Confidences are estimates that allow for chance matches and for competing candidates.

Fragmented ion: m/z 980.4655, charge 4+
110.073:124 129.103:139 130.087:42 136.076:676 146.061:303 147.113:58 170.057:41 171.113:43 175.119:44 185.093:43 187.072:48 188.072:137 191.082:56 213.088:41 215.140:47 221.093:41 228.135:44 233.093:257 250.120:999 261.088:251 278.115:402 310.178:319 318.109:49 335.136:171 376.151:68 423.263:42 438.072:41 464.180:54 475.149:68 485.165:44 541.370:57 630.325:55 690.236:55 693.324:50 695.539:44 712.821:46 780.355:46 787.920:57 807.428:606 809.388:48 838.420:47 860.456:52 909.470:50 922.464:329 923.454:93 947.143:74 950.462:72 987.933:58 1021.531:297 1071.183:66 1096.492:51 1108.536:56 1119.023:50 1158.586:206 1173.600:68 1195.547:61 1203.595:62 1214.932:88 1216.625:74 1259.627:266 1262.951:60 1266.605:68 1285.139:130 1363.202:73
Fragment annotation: imm(H) = 110.073; y1-18 = 129.103; y1-17 = 130.087; imm(Y) = 136.076; y1 = 147.113; internal LG = 171.113; internal GE = 187.072; internal LT = 215.140; internal YG = 221.093; a2 = 250.120; b2-17 = 261.088; b2 = 278.115; y2 = 310.178; b3-17 = 318.109; b3 = 335.136; y3 = 423.263; b4 = 464.180; y11^2 = 630.325; b6-17 = 690.236; y14^2 = 787.920; y7 = 807.428; y15^2 = 838.420; y8 = 922.464; y9 = 1021.531; y10 = 1158.586; y33^3 = 1195.547; y22^2 = 1216.625; y11 = 1259.627; y23^2 = 1285.139; y25^2 = 1363.202
ID: NYGEDQSN(+0.98)GDLGVHSGEELQLTTTITHVDGPTEIYK
Match confidence: moderate, 70%
Close rivals: NYGEDQSNGDLGVHSGEELQLTTTITHVDGPTEIYK at M+1 (very weak, 10%); NYGEDQ(+0.98)SNGDLGVHSGEELQLTTTITHVDGPTEIYK (very weak, 5%)
Source protein: Protein wntless homolog (WLS, Q5T9L3) | Observed mass: 3917.833 Da

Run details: The sample originates from Homo sapiens. Digested with trypsin. Dissociation method: HCD.